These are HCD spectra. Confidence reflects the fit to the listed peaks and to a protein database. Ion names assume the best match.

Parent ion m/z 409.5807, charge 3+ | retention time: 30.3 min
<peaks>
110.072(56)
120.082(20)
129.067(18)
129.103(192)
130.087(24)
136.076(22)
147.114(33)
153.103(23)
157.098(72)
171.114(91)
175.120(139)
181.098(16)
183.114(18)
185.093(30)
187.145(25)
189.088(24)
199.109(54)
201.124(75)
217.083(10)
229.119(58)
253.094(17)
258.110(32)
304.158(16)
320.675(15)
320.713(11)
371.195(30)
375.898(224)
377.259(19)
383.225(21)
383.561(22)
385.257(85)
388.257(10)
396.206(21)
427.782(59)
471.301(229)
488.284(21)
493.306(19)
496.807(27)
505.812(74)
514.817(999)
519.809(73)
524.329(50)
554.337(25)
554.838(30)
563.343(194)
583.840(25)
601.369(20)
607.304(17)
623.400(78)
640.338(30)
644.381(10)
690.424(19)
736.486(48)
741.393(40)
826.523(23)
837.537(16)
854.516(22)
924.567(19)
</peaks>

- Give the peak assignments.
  {"y1": 175.120, "y3": 385.257, "y6²⁺": 377.259, "y7²⁺": 427.782, "y8²⁺": 471.301, "y9²⁺": 514.817, "y10²⁺": 563.343, "y10³⁺": 375.898, "b2": 199.109, "y4-NH3": 524.329, "y5-NH3": 623.400, "y6-NH3": 736.486, "y7-NH3": 837.537, "y8-NH3": 924.567, "y9-H2O²⁺": 505.812, "y10-H2O²⁺": 554.337, "b2-H2O": 181.098, "a2": 171.114, "int. PS-CO": 157.098, "int. PS": 185.093, "int. ST": 189.088, "y10-H2O²⁺ iso1": 554.838}

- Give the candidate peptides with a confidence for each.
  TPSSTLVRPIR 0.99